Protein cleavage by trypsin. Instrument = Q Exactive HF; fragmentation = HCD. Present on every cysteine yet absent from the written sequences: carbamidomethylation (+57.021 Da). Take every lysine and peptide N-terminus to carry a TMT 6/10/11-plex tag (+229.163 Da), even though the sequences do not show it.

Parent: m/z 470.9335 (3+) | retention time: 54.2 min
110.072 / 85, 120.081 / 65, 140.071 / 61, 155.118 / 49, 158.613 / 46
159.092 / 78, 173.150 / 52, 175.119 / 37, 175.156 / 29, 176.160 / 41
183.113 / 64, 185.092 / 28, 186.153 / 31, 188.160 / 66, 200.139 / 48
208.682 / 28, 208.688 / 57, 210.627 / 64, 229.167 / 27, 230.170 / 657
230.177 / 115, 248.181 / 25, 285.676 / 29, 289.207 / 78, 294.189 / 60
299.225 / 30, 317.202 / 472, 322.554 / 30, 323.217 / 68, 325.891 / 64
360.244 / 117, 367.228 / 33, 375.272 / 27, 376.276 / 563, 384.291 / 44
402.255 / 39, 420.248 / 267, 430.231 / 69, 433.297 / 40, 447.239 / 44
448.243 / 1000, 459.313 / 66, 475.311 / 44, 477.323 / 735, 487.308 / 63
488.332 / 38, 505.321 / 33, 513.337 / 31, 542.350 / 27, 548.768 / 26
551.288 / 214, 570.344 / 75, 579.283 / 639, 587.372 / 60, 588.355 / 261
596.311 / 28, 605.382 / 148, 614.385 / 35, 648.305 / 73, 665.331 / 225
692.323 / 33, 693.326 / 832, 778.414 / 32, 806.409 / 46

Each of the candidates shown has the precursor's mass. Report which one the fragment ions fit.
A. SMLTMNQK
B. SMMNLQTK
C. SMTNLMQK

B
The counts of b and y ions that match are 3 for A, 8 for B and 3 for C.

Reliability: very strong, 99%
Assignments: {"230.170": "tag ion", "289.207": "a1", "294.189": "y3-18(2+)", "317.202": "b1", "376.276": "y1", "420.248": "a2", "430.231": "b2-18", "448.243": "b2", "459.313": "y2-18", "477.323": "y2", "551.288": "a3", "579.283": "b3", "587.372": "y3-18", "588.355": "y3-17", "605.382": "y3", "665.331": "a4", "693.326": "b4", "778.414": "a5", "806.409": "b5"}